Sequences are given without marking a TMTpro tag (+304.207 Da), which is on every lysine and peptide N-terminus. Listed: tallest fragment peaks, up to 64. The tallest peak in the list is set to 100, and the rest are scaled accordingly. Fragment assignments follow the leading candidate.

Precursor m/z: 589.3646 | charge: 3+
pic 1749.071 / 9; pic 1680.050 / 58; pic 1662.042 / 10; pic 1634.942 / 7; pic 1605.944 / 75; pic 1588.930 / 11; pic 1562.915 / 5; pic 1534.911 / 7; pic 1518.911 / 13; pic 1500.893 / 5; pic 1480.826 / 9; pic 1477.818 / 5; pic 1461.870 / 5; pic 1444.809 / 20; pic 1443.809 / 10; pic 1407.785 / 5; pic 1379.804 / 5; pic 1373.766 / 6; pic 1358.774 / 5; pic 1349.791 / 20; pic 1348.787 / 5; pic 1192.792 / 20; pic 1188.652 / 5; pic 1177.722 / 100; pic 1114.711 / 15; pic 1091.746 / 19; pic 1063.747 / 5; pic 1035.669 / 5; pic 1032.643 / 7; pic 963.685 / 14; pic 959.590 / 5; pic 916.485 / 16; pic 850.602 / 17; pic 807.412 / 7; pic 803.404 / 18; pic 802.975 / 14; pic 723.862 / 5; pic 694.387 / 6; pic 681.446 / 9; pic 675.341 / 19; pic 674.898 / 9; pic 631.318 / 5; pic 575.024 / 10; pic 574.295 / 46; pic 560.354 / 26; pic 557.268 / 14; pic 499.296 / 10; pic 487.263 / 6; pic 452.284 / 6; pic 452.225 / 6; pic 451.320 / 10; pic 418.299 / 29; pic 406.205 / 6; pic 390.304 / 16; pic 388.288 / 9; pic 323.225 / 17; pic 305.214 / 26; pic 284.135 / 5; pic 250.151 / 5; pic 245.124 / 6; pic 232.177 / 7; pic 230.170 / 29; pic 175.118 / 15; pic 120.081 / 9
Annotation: {"y4+": 406.205, "y6+ +PA": 574.295, "y7+ +T": 675.341, "y8+ +Q": 803.404, "y9+ +L": 916.485, "y10+ +K": 1348.787, "y10++": 674.898, "b1+ +I": 418.299, "b2+ +K": 850.602, "b3+ +L": 963.685, "b4+ +Q": 1091.746, "b5+ +T": 1192.792, "y2-NH3+": 245.124, "y6-NH3+": 557.268, "a1+": 390.304, "a4+": 1063.747, "intact tag": 305.214}
Sequences that fit:
1. IKLQTPASGRS (confidence 0.99)
Elemental formula: C65[13C]14H138N18[15N]4O22
Share of listed intensity explained: 31%
Cleavages seen: 6 of 10
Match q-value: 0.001
Residues the ladder does not order: P6-A7, S8-S11

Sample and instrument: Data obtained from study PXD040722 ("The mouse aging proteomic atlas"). Source organism: Mus musculus. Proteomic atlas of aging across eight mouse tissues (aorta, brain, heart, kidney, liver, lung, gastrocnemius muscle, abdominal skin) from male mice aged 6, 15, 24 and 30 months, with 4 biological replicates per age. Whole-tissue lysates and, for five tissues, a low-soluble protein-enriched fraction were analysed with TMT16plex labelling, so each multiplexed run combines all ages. The sample: strain: C57BL/6J; genotype: wild type; mixed in run: ages 6, 15, 24 and 30 months. Digestion enzyme: trypsin. The experiment used Orbitrap Fusion Lumos as its mass spectrometer.